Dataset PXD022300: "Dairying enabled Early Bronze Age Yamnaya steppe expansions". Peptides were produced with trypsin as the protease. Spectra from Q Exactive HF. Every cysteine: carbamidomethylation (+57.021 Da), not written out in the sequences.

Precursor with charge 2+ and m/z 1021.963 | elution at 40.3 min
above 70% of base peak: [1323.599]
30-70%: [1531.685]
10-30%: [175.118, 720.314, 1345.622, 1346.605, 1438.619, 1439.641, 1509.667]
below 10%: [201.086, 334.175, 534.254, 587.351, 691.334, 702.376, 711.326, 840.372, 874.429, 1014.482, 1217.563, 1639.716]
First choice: LGYAEADPTADVEGYDAASK
Reliability: fairly confident, 90%
Alternative assignments: none found
PTMs: none | Calculated monoisotopic mass: 2041.9116 Da | Matched intensity: 58% | Backbone bonds with an ion: 6 of 19 | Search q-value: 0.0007 | Observed mass: 2041.911 Da | Residues the ladder does not order: L1-Y3, A4-E5, P8-V12, G14-K20
Matched peaks:
m/z 201.086: int AE
m/z 334.175: b(3)
m/z 534.254: b(5)
m/z 711.326: y(7)
m/z 720.314: b(7)
m/z 840.372: y(8)
m/z 1323.599: y(13)
m/z 1438.619: y(14)
m/z 1509.667: y(15)